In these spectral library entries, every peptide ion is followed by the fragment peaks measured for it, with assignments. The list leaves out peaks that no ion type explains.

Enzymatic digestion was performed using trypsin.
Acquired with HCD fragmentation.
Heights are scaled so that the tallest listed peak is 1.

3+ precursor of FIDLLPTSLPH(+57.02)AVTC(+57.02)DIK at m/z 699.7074
233.16,1.000 "a2"
376.19,0.940 "b3"
1097.54,0.555 "y9"
260.20,0.445 "y2"
342.20,0.437 "internal IDL"
261.16,0.355 "b2"
268.13,0.350 "y4(2+)"
748.38,0.214 "y13(2+)"
147.11,0.203 "y1"
357.21,0.192 "y3-H2O"
286.14,0.190 "internal PTS"
549.27,0.188 "y9(2+)"
489.27,0.179 "b4"
806.41,0.179 "y7"
461.28,0.153 "a4"
399.22,0.096 "internal LPTS"
1000.48,0.095 "y8"
242.19,0.089 "y2-H2O"
377.11,0.084 "internal TC(+57.02)D"
636.30,0.084 "y5"
1495.75,0.076 "y13"
735.37,0.076 "y6"
462.24,0.075 "internal PH(+57.02)AV"
563.29,0.072 "internal PH(+57.02)AVT"
298.18,0.060 "internal SLP"
280.16,0.059 "internal SLP-H2O"
ID confidence: 90%

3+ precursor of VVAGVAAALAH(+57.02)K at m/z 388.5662
171.15,1.000 "a2"
228.13,0.358 "internal VAG"
738.42,0.272 "y7"
129.10,0.271 "y1-H2O"
596.35,0.261 "y5"
667.38,0.259 "y6"
86.10,0.215 "imm. L/I"
199.14,0.206 "b2"
412.23,0.194 "y3"
525.31,0.173 "y4"
341.19,0.125 "y2"
84.08,0.087 "imm. K-NH3"
369.71,0.084 "y7(2+)"
299.17,0.076 "internal AGVA"
327.20,0.067 "b4"
299.21,0.049 "a4"
334.20,0.044 "y6(2+)"
147.11,0.041 "y1"
130.09,0.037 "y1-NH3"
447.76,0.031 "y9(2+)"
214.12,0.030 "internal AAA"
298.68,0.028 "y5(2+)"
483.28,0.026 "y10(2+)"
110.07,0.026 "imm. H"
894.51,0.024 "y9"
419.25,0.023 "y8(2+)"
242.15,0.020 "internal VAA"
ID confidence: 90%